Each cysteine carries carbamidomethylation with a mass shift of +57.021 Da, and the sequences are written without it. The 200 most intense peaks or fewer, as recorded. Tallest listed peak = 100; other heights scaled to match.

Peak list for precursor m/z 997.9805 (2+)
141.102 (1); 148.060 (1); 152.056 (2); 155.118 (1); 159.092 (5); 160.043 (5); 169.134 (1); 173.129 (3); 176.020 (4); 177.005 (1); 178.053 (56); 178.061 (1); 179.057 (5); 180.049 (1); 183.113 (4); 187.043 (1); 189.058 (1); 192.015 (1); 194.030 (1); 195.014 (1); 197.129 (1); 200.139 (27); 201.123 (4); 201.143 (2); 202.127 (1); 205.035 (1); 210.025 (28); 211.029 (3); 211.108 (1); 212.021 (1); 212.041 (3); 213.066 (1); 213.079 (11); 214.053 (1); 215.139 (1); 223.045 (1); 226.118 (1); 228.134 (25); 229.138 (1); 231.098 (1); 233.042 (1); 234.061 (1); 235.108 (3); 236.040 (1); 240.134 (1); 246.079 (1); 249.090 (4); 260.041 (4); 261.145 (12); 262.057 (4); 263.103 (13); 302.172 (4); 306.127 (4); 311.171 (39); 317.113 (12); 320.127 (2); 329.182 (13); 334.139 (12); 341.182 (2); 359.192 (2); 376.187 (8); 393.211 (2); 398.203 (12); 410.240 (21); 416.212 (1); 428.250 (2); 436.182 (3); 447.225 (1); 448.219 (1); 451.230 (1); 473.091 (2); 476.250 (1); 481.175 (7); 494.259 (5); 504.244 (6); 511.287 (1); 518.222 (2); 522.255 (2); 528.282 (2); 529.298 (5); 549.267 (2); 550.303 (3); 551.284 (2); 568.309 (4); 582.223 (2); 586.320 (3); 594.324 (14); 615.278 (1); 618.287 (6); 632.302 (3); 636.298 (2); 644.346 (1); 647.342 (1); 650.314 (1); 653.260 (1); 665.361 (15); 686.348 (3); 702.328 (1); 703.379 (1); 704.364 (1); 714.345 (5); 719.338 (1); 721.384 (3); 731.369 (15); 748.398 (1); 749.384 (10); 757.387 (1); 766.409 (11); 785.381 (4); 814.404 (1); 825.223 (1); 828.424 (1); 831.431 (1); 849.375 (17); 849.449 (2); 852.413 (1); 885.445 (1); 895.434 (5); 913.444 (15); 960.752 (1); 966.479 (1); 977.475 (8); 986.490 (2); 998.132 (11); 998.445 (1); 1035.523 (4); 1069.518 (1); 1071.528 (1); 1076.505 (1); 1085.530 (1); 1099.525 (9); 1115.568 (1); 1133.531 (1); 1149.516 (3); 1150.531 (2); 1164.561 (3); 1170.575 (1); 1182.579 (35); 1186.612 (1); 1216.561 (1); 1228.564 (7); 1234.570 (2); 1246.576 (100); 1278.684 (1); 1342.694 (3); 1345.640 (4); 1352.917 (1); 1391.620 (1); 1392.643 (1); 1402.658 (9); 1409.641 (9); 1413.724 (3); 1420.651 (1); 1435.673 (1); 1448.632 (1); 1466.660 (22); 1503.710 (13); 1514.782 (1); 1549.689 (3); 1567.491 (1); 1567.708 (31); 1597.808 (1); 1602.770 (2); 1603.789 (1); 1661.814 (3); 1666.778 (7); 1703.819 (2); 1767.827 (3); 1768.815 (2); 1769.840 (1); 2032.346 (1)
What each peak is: 148.060 [y1] | 159.092 [imm(W)] | 169.134 [PV-CO internal] | 173.129 [TV-CO internal] | 183.113 [TV-H2O internal] | 197.129 [PV internal] | 200.139 [a2] | 201.123 [TV internal] | 201.143 [a2 M+1] | 202.127 [TV internal M+1] | 211.108 [b2-NH3] | 215.139 [IT internal] | 228.134 [b2] | 229.138 [b2 M+1] | 249.090 [TM(+15.99) internal] | 302.172 [TVT internal] | 311.171 [b3-H2O] | 320.127 [ATM(+15.99) internal] | 329.182 [b3] | 334.139 [y2] | 341.182 [DKP internal] | 359.192 [TVTG internal] | 398.203 [PGDK internal] | 410.240 [b4-H2O] | 428.250 [b4] | 481.175 [y3] | 511.287 [b5-H2O] | 518.222 [y4-CH4SO] | 529.298 [b5] | 568.309 [b6-H2O] | 582.223 [y4] | 586.320 [b6] | 594.324 [PGDKPV internal] | 615.278 [y11-NH3²⁺] | 653.260 [y5] | 702.328 [PVATM(+15.99)W internal] | 721.384 [a7] | 731.369 [b7-H2O] | 749.384 [b7] | 785.381 [y7-CH4SO] | 828.424 [b8-H2O] | 849.375 [y7] | 885.445 [b9-H2O] | 977.475 [y8] | 1085.530 [y10-CH4SO] | 1149.516 [y10] | 1182.579 [y11-CH4SO] | 1228.564 [y11-H2O] | 1246.576 [y11] | 1342.694 [b13] | 1345.640 [y12-CH4SO] | 1391.620 [y12-H2O] | 1402.658 [y13-CH4SO] | 1409.641 [y12] | 1413.724 [b14] | 1466.660 [y13] | 1503.710 [y14-CH4SO] | 1514.782 [b15] | 1549.689 [y14-H2O] | 1567.708 [y14] | 1602.770 [y15-CH4SO] | 1661.814 [b16] | 1666.778 [y15] | 1703.819 [y16-CH4SO] | 1767.827 [y16]
Assignment: NITVTGYPGDKPVATM(+15.99)WE (99%)
Elemental formula: C89H135N21O29S; Calculated monoisotopic mass: 1993.9455 Da; Precursor mass error: +0.5 ppm; Explained intensity: 60%; Bonds covered: 14 of 17; Protein match: Glutamyl endopeptidase (sspA, P0C1U8); Taxon: Staphylococcus aureus; Measured neutral mass: 1993.946 Da; Stretches of unproven order: N1-I2, G9-D10, P12-V13

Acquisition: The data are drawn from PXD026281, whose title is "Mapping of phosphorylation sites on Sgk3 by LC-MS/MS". Derived from Homo sapiens. Experimental condition: strain: Sf9 insect cells (expression host); material: purified recombinant Sgk3 protein; extract: GluC digest. Protease for the digest: Glu-C. Acquisition was done on Q Exactive. These are deconvoluted peaks, so an ion of higher charge, the precursor included, can appear at its 1+ m/z.